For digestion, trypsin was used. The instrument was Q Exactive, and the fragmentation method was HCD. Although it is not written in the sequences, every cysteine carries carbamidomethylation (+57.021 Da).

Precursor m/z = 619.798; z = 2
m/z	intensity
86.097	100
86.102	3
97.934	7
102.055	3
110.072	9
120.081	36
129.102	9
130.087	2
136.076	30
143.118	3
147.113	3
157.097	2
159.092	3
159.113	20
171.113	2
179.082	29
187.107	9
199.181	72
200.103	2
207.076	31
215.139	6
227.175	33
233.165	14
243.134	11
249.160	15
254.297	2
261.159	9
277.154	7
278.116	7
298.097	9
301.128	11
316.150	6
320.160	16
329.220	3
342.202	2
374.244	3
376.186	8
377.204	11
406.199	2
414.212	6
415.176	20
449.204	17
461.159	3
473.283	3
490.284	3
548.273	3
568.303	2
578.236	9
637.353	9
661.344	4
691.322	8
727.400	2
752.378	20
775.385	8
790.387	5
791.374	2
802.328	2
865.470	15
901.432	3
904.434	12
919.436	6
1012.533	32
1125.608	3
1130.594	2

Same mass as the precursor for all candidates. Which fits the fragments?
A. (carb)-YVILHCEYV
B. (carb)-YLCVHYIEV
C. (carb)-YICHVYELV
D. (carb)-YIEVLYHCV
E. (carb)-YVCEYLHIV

It's D: (carb)-YIEVLYHCV. In terms of matched b and y ions, the counts are 1 for A, 3 for B, 3 for C, 11 for D and 1 for E.

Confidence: very likely, 90%
Assigned peaks:
86.10 → imm. L/I
102.06 → imm. E
110.07 → imm. H
136.08 → imm. Y
179.08 → a1
207.08 → b1
278.12 → y2
320.16 → b2
342.20 → IEV internal
414.21 → LYH internal
415.18 → y3
449.20 → b3
461.16 → YHC internal
548.27 → b4
578.24 → y4
661.34 → b5
691.32 → y5
790.39 → y6
901.43 → y7-H2O
919.44 → y7